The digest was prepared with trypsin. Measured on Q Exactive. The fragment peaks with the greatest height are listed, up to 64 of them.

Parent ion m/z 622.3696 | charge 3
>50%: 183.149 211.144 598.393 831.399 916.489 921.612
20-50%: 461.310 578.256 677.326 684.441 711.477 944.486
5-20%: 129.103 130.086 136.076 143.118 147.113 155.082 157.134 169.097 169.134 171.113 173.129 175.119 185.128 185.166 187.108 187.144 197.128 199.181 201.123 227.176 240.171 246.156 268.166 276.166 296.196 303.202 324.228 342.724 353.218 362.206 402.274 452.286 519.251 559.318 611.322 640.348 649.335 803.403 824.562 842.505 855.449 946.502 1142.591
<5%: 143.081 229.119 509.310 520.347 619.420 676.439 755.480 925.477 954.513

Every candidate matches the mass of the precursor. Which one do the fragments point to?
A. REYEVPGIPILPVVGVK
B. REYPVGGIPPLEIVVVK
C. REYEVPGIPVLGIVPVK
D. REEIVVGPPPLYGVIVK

Choice A (REYEVPGIPILPVVGVK). Compare the matched b and y ions: 12 for A, 2 for B, 8 for C and 1 for D.

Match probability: 99%
Peak identities: 831.399 -> b7, 598.393 -> y6, 916.489 -> a8, 921.612 -> y9, 183.149 -> int. IP-CO, 211.144 -> int. IP, 711.477 -> y7, 677.326 -> b5, 944.486 -> b8, 461.310 -> y9 2+, 578.256 -> b4, 324.228 -> int. IPI, 129.103 -> y1-H2O, 155.082 -> int. PG, 199.181 -> int. IL-CO, 402.274 -> y4, 169.134 -> int. VP-CO, 803.403 -> a7, 136.076 -> immonium Y, 824.562 -> y8, 303.202 -> y3, 227.176 -> int. IL, 197.128 -> int. VP, 452.286 -> int. PVVGV, 201.123 -> int. EV-CO, 649.335 -> a5, 353.218 -> int. PVVG, 147.113 -> y1, 296.196 -> int. PVV, 130.086 -> y1-NH3, 520.347 -> int. PILPV, 619.420 -> int. PILPVV, 229.119 -> int. EV
Another precursor seems to contribute: LGPAVAMVADVSAPTLVVR, 3+, precursor 622.69. Ions: 171.113 -> b2, 175.119 -> y1, 268.166 -> b3, 509.310 -> b6, 640.348 -> b7, 684.441 -> y6, 755.480 -> y7, 842.505 -> y8, 925.477 -> b10